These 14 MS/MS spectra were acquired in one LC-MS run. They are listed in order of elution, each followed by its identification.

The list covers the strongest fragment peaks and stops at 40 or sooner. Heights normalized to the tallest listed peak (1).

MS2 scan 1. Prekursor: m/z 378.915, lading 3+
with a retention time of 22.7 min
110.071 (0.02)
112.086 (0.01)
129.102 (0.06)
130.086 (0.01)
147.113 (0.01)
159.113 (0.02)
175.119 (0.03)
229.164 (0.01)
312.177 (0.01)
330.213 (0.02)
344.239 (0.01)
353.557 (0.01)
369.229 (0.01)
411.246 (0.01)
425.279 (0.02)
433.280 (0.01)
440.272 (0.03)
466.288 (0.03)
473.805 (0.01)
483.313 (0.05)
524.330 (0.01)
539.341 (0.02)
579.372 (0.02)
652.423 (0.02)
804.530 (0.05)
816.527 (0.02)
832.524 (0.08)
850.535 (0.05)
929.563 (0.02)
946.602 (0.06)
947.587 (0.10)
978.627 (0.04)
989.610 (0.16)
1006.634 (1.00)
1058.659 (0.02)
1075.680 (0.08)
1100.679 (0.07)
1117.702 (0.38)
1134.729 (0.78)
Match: RLGRLVHRK (highly likely)
Monoisotopic mass: 1133.7258 Da | Intensity explained: 37% | Source protein: Large ribosomal subunit protein eL8 (RPL7A, P62424) | Position in protein: 189-197
Fragment assignments:
147.113	y1
440.272	y3
539.341	y4
652.423	y5
433.280	y7(2+)
978.627	y8
483.313	b4
832.524	b7
129.102	y1-H2O
130.086	y1-NH3
466.288	b4-NH3
579.372	b5-NH3
804.530	a7
1134.729	p
110.071	imm H
112.086	imm R-NH3

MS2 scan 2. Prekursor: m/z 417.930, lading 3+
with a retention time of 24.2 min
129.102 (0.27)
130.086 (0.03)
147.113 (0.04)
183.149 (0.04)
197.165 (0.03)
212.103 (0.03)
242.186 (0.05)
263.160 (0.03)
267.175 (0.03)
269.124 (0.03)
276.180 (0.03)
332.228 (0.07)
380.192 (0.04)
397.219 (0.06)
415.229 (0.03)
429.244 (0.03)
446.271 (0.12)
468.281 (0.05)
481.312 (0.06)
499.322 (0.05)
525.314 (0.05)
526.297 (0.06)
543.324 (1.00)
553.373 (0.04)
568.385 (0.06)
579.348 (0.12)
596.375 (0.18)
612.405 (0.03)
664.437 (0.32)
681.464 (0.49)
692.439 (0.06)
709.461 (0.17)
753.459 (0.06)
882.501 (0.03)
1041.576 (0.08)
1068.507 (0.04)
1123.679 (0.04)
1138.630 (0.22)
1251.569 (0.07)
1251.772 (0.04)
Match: KLKEPLPNGKK (almost certain)
Monoisotopic mass: 1250.7711 Da | Intensity explained: 73% | Source protein: Lysine-specific demethylase 5B (KDM5B, Q9UGL1) | Position in protein: 1107-1117
Fragment assignments:
147.113	y1
332.228	y3
446.271	y4
543.324	y5
753.459	y7
882.501	y8
1123.679	y10
242.186	b2
499.322	b4
596.375	b5
709.461	b6
129.102	y1-H2O
130.086	y1-NH3
429.244	y4-NH3
526.297	y5-NH3
481.312	b4-H2O
579.348	b5-NH3
692.439	b6-NH3
681.464	a6
1251.772	p
212.103	internal-PN
269.124	internal-PNG
397.219	internal-PNGK
468.281	internal-LKEP

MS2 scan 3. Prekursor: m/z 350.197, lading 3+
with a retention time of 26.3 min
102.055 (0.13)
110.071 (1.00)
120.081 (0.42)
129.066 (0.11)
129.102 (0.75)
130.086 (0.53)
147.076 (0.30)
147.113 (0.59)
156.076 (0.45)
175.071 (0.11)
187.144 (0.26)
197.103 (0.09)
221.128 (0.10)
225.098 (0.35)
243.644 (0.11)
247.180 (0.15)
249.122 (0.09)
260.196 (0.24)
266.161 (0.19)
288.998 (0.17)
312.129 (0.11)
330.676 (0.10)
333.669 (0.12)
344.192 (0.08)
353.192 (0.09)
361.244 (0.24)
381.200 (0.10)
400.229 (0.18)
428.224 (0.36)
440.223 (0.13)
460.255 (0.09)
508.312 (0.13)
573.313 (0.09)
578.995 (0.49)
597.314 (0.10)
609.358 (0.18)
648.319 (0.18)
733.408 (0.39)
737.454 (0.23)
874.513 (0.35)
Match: SSHKTFTIK (almost certain)
Monoisotopic mass: 1047.5713 Da | Intensity explained: 64% | Source protein: Ribosomal protein eL39-like 2 (RPL39L, Q96EH5) | Position in protein: 2-10
Fragment assignments:
147.113	y1
260.196	y2
361.244	y3
508.312	y4
609.358	y5
737.454	y6
874.513	y7
175.071	b2
312.129	b3
440.223	b4
129.102	y1-H2O
130.086	y1-NH3
147.076	a2
344.192	p-H2O(3+)
197.103	internal-SH-CO
221.128	internal-TF-CO
225.098	internal-SH
249.122	internal-TF
266.161	internal-HK
353.192	internal-SHK
110.071	imm H
120.081	imm F

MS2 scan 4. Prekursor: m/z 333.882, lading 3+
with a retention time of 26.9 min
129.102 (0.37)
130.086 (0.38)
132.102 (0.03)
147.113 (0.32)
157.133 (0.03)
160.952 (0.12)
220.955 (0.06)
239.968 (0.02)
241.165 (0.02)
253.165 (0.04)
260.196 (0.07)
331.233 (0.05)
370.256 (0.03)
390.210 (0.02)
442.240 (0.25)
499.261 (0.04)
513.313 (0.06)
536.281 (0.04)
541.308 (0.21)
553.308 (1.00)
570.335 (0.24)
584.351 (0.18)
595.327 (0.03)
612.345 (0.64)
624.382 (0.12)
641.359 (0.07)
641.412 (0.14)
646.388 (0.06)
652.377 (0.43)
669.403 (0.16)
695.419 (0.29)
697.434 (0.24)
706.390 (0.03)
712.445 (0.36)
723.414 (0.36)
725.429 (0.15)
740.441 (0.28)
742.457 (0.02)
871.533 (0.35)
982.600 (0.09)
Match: KLRGDVAIK (almost certain)
Monoisotopic mass: 998.6237 Da | Intensity explained: 65% | Source protein: Arfaptin-2 (ARFIP2, P53365) | Position in protein: 274-282
Fragment assignments:
147.113	y1
260.196	y2
331.233	y3
871.533	y8
570.335	b5
669.403	b6
740.441	b7
129.102	y1-H2O
130.086	y1-NH3
553.308	b5-NH3
652.377	b6-NH3
723.414	b7-NH3
641.412	a6
712.445	a7
442.240	internal-LRGD

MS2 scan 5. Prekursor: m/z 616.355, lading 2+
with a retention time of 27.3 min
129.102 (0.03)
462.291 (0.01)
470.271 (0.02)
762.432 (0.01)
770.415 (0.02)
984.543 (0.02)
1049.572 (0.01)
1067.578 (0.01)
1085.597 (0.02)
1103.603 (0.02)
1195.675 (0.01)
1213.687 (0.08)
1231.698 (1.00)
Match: RVVDGKDLTTK (highly likely)
Monoisotopic mass: 1230.6932 Da | Intensity explained: 90% | Source protein: Fanconi anemia group D2 protein (FANCD2, Q9BXW9) | Position in protein: 185-195
Fragment assignments:
462.291	y4
762.432	y7
470.271	b4
770.415	b7
984.543	b9
1085.597	b10
129.102	y1-H2O
1067.578	b10-H2O
1231.698	p

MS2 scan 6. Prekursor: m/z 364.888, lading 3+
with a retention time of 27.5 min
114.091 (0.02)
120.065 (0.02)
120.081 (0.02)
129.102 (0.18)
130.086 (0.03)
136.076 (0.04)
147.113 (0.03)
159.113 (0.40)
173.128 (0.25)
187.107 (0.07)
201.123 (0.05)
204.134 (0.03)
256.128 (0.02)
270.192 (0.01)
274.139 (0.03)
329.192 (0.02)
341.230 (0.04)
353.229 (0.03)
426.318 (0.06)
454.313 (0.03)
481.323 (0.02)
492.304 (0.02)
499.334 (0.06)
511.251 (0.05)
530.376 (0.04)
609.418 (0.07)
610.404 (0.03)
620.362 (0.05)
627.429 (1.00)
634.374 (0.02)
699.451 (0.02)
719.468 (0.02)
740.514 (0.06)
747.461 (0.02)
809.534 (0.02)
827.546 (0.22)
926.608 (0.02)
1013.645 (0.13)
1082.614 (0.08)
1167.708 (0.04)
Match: RIALKSGYGK (highly likely)
Monoisotopic mass: 1091.6451 Da | Intensity explained: 18% | Source protein: Protein FRG1 (FRG1, Q14331) | Position in protein: 106-115
Fragment assignments:
147.113	y1
204.134	y2
511.251	y5
256.128	y5(2+)
270.192	b2
341.230	b3
454.313	b4
129.102	y1-H2O
130.086	y1-NH3
187.107	y2-NH3
426.318	a4
136.076	imm Y

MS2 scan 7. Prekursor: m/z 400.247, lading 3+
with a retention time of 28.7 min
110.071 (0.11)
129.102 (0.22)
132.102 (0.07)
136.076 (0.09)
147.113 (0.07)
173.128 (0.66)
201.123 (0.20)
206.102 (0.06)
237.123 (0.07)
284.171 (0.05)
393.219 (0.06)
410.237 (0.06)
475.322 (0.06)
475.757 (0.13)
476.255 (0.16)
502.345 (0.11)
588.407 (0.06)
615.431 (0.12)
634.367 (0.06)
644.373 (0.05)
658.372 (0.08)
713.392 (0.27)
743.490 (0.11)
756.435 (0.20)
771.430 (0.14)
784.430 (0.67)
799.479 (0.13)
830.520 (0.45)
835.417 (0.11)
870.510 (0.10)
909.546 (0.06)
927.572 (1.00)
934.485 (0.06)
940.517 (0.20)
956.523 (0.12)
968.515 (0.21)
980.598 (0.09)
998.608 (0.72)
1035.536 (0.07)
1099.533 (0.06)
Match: SLAPSQLAKRK (almost certain)
Monoisotopic mass: 1197.7194 Da | Intensity explained: 51% | Source protein: DNA repair and recombination protein RAD54-like (RAD54L, Q92698) | Position in protein: 4-14
Fragment assignments:
147.113	y1
502.345	y4
615.431	y5
743.490	y6
830.520	y7
927.572	y8
998.608	y9
201.123	b2
129.102	y1-H2O
980.598	y9-H2O
173.128	a2

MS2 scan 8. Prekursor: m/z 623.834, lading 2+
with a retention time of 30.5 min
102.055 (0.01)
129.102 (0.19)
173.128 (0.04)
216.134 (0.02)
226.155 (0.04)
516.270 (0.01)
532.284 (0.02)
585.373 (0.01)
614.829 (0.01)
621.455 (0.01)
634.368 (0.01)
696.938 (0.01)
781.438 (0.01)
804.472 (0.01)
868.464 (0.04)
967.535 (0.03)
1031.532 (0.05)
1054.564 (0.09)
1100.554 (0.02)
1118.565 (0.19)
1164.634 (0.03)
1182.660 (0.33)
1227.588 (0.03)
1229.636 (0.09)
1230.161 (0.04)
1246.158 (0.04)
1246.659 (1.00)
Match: KSYSFIARM[Oxidation]K (almost certain)
Monoisotopic mass: 1245.6540 Da | Intensity explained: 71% | Source protein: Calcium homeostasis endoplasmic reticulum protein (CHERP, Q8IWX8) | Position in protein: 901-910
Fragment assignments:
634.368	y5
781.438	y6
868.464	y7
1031.532	y8
516.270	y8(2+)
1118.565	y9
216.134	b2
1100.554	b9
129.102	y1-H2O
804.472	y7-CH4SO
967.535	y8-CH4SO
1054.564	y9-CH4SO
614.829	p-H2O(2+)
1246.659	p

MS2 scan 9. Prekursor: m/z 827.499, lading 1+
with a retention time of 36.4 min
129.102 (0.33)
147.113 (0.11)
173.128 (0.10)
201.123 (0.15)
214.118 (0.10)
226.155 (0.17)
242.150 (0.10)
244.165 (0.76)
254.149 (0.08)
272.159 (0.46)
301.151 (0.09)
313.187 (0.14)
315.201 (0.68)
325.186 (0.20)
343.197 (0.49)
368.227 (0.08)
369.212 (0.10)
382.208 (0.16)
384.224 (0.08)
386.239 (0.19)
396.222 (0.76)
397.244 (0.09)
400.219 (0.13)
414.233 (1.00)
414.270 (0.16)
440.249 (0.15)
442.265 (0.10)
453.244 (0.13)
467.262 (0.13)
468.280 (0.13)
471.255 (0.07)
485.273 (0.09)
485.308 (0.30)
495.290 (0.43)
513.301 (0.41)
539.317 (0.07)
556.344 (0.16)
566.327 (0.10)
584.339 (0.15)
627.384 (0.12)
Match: SIAAAVAPK (almost certain)
Monoisotopic mass: 826.4913 Da | Intensity explained: 85% | Source protein: Protein MCM10 homolog (MCM10, Q7L590) | Position in protein: 472-480
Fragment assignments:
147.113	y1
244.165	y2
315.201	y3
414.270	y4
485.308	y5
556.344	y6
627.384	y7
201.123	b2
272.159	b3
343.197	b4
414.233	b5
513.301	b6
584.339	b7
129.102	y1-H2O
226.155	y2-H2O
397.244	y4-NH3
468.280	y5-NH3
539.317	y6-NH3
325.186	b4-H2O
396.222	b5-H2O
495.290	b6-H2O
566.327	b7-H2O
173.128	a2
386.239	a5
214.118	internal-AAA
242.150	internal-AAV
313.187	internal-AAAV

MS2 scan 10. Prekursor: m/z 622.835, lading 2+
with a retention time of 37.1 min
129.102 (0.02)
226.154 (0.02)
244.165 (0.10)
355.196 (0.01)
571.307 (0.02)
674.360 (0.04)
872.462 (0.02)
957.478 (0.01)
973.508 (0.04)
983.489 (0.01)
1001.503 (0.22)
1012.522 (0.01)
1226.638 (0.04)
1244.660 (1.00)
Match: RIFQEPTEPK (highly likely)
Monoisotopic mass: 1243.6561 Da | Intensity explained: 96% | Source protein: Ribonucleoside-diphosphate reductase subunit M2 (RRM2, P31350) | Position in protein: 50-59
Fragment assignments:
244.165	y2
571.307	y5
674.360	b5
872.462	b7
1001.503	b8
129.102	y1-H2O
226.154	y2-H2O
355.196	y3-H2O
983.489	b8-H2O
973.508	a8
1244.660	p

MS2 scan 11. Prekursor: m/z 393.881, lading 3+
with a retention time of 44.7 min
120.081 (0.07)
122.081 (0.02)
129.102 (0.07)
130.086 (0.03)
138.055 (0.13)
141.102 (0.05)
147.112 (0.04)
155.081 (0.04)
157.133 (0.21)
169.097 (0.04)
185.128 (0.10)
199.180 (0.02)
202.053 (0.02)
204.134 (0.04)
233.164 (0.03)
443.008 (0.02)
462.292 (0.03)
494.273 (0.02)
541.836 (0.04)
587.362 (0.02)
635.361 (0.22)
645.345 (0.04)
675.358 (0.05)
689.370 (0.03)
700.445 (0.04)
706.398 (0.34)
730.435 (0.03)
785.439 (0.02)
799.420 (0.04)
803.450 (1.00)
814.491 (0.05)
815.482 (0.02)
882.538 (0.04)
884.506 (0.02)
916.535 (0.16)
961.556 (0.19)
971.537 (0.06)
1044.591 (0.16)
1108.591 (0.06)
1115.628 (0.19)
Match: AM[Oxidation]FNIRNIGK (highly likely)
Monoisotopic mass: 1178.6230 Da | Intensity explained: 22% | Source protein: Small ribosomal subunit protein eS1 (RPS3A, P61247) | Position in protein: 37-46
Fragment assignments:
147.112	y1
204.134	y2
587.362	y5
700.445	y6
814.491	y7
961.556	y8
1108.591	y9
129.102	y1-H2O
130.086	y1-NH3
1044.591	y9-CH4SO
155.081	b2-CH4SO
799.420	b7-CH4SO
120.081	imm F

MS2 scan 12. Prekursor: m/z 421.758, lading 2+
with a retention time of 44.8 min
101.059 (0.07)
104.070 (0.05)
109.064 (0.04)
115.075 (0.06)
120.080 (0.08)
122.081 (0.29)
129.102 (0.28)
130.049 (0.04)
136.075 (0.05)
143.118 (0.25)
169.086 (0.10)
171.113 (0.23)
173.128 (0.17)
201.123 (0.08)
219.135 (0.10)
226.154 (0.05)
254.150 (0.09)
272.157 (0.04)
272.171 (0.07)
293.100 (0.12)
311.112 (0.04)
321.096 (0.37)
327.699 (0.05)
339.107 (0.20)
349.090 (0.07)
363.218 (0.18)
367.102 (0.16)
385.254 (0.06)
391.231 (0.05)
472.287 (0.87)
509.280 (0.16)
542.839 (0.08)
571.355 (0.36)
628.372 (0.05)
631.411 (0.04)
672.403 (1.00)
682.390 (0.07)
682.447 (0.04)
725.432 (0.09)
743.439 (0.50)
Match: VATVSLPR (highly likely)
Monoisotopic mass: 841.5022 Da | Intensity explained: 55% | Source protein: Trypsin (P00761) | Position in protein: 108-115
Fragment assignments:
272.171	y2
385.254	y3
472.287	y4
672.403	y6
743.439	y7
171.113	b2
272.157	b3
327.699	y6-H2O(2+)
725.432	y7-H2O
363.218	y7-H2O(2+)
254.150	b3-H2O
143.118	a2
173.128	internal-TV-CO
201.123	internal-TV

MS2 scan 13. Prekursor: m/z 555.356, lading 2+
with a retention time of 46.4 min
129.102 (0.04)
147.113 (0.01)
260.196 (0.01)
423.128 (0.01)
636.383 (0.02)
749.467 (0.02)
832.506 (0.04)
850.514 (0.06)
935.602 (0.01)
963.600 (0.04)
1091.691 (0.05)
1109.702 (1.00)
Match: RLPPATLTLK (highly likely)
Monoisotopic mass: 1108.6968 Da | Intensity explained: 96% | Source protein: LYR motif-containing protein 2 (LYRM2, Q9NU23) | Position in protein: 5-14
Fragment assignments:
147.113	y1
260.196	y2
636.383	b6
749.467	b7
850.514	b8
963.600	b9
129.102	y1-H2O
832.506	b8-H2O
935.602	a9
1109.702	p

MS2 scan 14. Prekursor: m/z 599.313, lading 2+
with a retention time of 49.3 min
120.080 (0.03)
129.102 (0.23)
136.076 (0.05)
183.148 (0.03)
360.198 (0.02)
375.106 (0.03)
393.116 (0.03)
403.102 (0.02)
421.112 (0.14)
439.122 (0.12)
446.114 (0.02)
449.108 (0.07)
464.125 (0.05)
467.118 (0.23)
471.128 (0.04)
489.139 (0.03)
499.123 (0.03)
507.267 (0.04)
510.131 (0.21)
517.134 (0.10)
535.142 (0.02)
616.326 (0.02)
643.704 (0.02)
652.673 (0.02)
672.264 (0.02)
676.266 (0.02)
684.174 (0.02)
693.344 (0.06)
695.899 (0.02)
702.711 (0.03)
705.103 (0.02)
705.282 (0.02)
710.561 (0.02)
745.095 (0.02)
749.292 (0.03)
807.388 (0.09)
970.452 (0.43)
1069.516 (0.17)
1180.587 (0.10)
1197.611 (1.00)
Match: KVYNWFANR (almost certain)
Monoisotopic mass: 1196.6091 Da | Intensity explained: 51% | Source protein: Homeobox-containing protein 1 (HMBOX1, Q6NT76) | Position in protein: 325-333
Fragment assignments:
360.198	y3
507.267	y4
693.344	y5
807.388	y6
970.452	y7
1069.516	y8
1197.611	p
120.080	imm F
136.076	imm Y

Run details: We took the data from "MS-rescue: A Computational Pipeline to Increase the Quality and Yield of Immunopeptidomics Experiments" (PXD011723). Sample origin: Homo sapiens. The sample: strain: Jurkat; material: cells; health: T-cell acute lymphoblastic leukemia; treatment: lysis with Triton X-100; dose: 0.113% (w/v); detergent concentration: high relative to critical micelle concentration; extract: HLA class I immunoprecipitation (W6/32); fraction: pooled even fractions. No protease digestion was performed before the peptides were measured. What were the spectra measured on? Orbitrap Fusion Lumos.